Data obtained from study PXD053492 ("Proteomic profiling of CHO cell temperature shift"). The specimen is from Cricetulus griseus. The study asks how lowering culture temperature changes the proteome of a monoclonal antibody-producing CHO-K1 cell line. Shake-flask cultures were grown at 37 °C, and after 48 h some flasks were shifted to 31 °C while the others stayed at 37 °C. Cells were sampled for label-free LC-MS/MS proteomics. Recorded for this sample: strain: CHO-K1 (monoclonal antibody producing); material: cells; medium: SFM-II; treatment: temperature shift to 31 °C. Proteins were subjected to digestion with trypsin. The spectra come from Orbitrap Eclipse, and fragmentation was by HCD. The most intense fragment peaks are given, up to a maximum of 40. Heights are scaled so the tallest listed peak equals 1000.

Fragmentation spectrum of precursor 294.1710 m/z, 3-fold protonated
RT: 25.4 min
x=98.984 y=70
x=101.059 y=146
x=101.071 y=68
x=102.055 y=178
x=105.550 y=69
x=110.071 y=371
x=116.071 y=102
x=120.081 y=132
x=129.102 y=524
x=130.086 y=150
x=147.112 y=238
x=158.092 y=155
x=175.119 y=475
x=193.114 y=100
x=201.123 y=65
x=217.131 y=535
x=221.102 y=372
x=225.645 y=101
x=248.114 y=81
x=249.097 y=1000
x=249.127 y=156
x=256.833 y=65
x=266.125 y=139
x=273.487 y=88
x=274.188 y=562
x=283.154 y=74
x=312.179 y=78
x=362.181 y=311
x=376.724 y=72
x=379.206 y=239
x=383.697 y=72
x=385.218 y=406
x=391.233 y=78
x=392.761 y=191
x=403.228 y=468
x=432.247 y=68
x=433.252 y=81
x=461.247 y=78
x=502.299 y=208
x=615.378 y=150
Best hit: QHLVEVR
Confidence: 99%
Molecular formula: C38H65N13O11; Theoretical neutral mass: 879.4926 Da; Precursor error: -1.7 ppm; Bonds covered: 6 of 6; Stretches of unproven order: none
Ions assigned: 101.07 [a1] | 102.06 [imm. E] | 110.07 [imm. H] | 158.09 [y1-NH3] | 175.12 [y1] | 193.11 [y3-H2O++] | 248.11 [b2-H2O] | 249.10 [b2-NH3] | 266.13 [b2] | 274.19 [y2] | 362.18 [b3-NH3] | 376.72 [y6++] | 379.21 [b3] | 385.22 [y3-H2O] | 403.23 [y3] | 461.25 [b4-NH3] | 502.30 [y4] | 615.38 [y5]